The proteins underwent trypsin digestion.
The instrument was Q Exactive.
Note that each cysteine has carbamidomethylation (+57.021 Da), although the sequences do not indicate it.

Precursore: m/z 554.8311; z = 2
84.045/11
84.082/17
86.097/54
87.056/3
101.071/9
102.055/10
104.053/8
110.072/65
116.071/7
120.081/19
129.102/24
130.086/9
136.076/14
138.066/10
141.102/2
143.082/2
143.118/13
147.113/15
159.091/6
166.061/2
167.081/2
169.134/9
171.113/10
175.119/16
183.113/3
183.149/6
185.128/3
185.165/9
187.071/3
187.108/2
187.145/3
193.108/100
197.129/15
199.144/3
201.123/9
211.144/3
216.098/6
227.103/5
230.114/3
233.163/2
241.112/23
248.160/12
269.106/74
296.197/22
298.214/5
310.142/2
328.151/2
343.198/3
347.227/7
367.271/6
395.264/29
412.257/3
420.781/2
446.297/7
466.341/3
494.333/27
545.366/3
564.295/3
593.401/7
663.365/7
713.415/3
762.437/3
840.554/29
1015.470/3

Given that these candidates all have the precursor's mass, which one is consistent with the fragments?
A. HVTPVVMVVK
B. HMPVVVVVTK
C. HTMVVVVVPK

Candidate B: HMPVVVVVTK. Ion matches (b and y): 1 for A, 11 for B and 1 for C.

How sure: very high
Fragment annotation:
mz,ion
269.11,b2
110.07,imm. H
395.26,int(PVVV)
840.55,y8
494.33,int(PVVVV)
129.10,y1-18
241.11,a2
296.20,int(PVV)
84.08,imm. K-17
147.11,y1
248.16,y2
130.09,y1-17
104.05,imm. M
446.30,y4
347.23,y3
593.40,int(PVVVVV)
663.37,b6
298.21,int(VVV)
545.37,y5
564.30,b5
762.44,b7
420.78,y8(2+)